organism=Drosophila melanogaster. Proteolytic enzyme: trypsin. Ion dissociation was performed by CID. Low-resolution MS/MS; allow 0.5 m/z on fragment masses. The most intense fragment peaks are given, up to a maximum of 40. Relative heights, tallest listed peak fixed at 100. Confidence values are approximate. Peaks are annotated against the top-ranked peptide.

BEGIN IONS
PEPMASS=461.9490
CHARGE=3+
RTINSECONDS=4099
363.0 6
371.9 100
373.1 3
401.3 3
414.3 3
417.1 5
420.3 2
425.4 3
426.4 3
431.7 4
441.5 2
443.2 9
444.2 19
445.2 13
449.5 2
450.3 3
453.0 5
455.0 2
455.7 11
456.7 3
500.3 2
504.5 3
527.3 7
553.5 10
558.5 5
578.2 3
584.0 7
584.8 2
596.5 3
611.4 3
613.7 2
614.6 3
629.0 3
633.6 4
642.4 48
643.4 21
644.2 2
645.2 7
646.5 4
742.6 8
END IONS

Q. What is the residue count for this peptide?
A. A total of 13 residues.

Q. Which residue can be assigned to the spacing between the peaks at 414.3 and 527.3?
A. The observed gap, 113.0, agrees with the residue mass of leucine or isoleucine (L/I), 113.1.

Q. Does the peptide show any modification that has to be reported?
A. No reportable modification.

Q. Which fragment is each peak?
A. 371.9 is y7(2+); 414.3 is b4; 527.3 is b5; 558.5 is y5; 642.4 is b6; 643.4 is b6 iso1; 742.6 is y7

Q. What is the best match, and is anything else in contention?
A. RVTGLDPSKIVAK
Confidence: 0.99

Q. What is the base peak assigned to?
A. m/z 371.9 is due to y7(2+), that is, the last 7 residues (PSKIVAK), charge 2+.

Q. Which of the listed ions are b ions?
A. b4, b5 and b6.

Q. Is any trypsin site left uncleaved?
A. Missed after R1 and K9; count 2.